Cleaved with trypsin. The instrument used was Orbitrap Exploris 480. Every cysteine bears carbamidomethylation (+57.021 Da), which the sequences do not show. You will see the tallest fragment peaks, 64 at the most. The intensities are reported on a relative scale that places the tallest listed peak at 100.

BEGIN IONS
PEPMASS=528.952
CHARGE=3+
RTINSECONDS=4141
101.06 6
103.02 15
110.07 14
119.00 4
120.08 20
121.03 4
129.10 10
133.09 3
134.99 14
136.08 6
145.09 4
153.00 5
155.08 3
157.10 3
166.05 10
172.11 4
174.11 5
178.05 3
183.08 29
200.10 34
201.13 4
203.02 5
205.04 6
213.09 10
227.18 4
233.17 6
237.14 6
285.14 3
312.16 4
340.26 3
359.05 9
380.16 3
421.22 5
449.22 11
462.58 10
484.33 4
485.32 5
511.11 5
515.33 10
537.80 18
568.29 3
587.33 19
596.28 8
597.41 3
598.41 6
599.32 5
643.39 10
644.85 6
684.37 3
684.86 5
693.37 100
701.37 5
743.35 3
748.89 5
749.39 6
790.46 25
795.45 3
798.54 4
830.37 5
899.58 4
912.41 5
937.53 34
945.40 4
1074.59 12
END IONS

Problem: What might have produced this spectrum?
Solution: AQPDVHFFQGLRLG
Certainty: 0.99

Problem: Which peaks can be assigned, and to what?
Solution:
110.07,imm. H
120.08,imm. F
172.11,a2
183.08,b2-NH3
200.10,b2
213.09,int(PD)
237.14,int(VH)
285.14,int(HF)
312.16,int(PDV)
449.22,int(PDVH)
462.58,y12(3+)
515.33,y5
537.80,y9(2+)
587.33,y10(2+)
596.28,int(PDVHF)
643.39,y6
644.85,y11(2+)
684.37,y12-H2O(2+)
684.86,y12-NH3(2+)
693.37,y12(2+)
743.35,int(PDVHFF)
748.89,y13-NH3(2+)
749.39,y13-NH3(2+) 13C
790.46,y7
937.53,y8
1074.59,y9